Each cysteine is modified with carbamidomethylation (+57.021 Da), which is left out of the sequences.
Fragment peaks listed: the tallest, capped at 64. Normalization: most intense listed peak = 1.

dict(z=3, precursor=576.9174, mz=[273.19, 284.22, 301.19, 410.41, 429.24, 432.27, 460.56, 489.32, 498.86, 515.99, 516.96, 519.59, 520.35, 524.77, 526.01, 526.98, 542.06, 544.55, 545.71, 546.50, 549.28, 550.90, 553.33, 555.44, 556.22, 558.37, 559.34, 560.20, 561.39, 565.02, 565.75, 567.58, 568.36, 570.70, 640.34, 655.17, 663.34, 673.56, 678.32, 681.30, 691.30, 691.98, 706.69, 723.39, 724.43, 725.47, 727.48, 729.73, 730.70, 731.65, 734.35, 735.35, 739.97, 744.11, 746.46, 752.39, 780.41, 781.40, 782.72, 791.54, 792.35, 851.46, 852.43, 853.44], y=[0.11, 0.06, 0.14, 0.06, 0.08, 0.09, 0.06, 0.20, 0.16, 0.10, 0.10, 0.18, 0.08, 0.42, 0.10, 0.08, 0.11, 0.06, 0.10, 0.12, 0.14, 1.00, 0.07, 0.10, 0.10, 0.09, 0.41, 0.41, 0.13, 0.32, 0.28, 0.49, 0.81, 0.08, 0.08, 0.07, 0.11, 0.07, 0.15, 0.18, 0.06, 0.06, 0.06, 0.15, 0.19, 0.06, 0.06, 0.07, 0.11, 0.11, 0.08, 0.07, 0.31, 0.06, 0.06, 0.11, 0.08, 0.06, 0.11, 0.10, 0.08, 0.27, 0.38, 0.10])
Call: SYTDDVAGNQEECIK [0.90]
Elemental formula: C70H109N19O30S; Backbone bonds with an ion: 6 of 14; From protein: Proteasome subunit alpha type (CGI_10025667, K1R6F1); Location: 177-191; Species: Magallana gigas; Residues the ladder does not order: S1-Y2, T3-V6, G8-Q10, C13-K15
Fragment matches: {"y_8++": 489.32, "y_9++": 524.77, "y_4": 549.28, "b_12++": 655.17, "b_6-H2O": 663.34, "y_5": 678.32, "b_6": 681.30, "b_7-H2O": 734.35, "y_13++": 739.97, "b_7": 752.39}

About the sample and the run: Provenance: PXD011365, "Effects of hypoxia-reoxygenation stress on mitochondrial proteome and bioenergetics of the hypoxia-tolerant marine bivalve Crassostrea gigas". Taxon: Magallana gigas. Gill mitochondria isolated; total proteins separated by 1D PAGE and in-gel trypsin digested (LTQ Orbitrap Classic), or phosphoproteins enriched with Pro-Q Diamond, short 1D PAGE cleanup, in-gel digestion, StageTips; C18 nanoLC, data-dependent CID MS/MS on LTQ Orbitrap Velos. Sample conditions: material: gill mitochondria; extract: phosphoprotein-enriched mitochondrial proteins. Proteolytic enzyme: trypsin. Fragments were measured at unit resolution, so match them within 0.5 m/z.